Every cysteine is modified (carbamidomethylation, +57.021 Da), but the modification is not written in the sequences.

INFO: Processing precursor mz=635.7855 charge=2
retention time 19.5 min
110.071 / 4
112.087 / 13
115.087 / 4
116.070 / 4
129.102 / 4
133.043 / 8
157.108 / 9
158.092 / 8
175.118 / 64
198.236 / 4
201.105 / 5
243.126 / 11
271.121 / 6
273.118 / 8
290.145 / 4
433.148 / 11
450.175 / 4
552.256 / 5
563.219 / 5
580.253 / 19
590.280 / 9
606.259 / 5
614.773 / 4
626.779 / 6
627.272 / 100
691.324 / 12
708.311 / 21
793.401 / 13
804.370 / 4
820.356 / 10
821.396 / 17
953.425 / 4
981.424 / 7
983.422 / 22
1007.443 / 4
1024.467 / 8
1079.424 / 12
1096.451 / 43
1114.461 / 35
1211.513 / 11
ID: RMYEQLCDR
ID confidence: high
Theoretical neutral mass: 1269.5594 Da
Bonds covered: 8 of 8
Protein's organism: Homo sapiens
Neutral mass: 1269.556 Da
Peaks accounted for: 627.27 prec-17^2, 175.12 y1, 1096.45 b8, 1114.46 y8, 983.42 y7, 708.31 b5, 580.25 b4, 821.40 b6, 793.40 a6, 112.09 Imm-R-17, 1079.42 b8-17, 433.15 y3-17, 820.36 y6, 157.11 y1-18, 273.12 y2-17, 158.09 y1-17, 133.04 Imm-C(cam), 981.42 b7, 271.12 b2-17, 626.78 prec-18^2, 552.26 a4, 804.37 b6-17, 290.15 y2, 450.18 y3, 953.43 a7

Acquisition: The sample was prepared from Homo sapiens. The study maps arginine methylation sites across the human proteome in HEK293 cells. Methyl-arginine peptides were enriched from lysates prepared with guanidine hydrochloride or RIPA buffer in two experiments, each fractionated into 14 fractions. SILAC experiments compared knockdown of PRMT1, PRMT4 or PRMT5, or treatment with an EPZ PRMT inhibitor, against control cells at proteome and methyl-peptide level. Protease: trypsin. The peptide ions were fragmented by HCD.